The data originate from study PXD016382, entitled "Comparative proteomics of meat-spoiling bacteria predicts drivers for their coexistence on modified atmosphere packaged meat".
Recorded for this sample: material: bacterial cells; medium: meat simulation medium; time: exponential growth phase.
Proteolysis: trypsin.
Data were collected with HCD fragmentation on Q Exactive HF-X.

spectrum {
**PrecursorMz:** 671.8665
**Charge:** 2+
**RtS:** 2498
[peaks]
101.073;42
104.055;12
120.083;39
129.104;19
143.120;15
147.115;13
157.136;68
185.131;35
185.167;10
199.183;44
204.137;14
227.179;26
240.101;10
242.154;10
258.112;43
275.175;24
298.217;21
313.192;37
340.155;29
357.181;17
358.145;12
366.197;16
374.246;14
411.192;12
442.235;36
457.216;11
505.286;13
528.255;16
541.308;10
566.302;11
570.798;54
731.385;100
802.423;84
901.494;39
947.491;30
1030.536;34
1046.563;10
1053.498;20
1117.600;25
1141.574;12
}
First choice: AIQEVAPEMVAGK (confidence 0.99)
Error: +16.5 ppm | Bonds covered: 10 of 12 | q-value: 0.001
Labelled peaks: 101.073 Imm-Q; 104.055 Imm-M; 129.104 y1-H2O; 147.115 y1; 157.136 a2; 185.131 b2; 204.137 y2; 240.101 int QE-H2O; 242.154 int IQ; 258.112 int QE; 275.175 y3; 313.192 b3; 357.181 int QEV; 366.197 y7++; 374.246 y4; 442.235 b4; 457.216 int PEMV; 505.286 y5; 528.255 int PEMVA; 541.308 b5; 570.798 y11-H2O++; 731.385 y7; 802.423 y8; 901.494 y9; 1030.536 y10; 1141.574 y11-NH3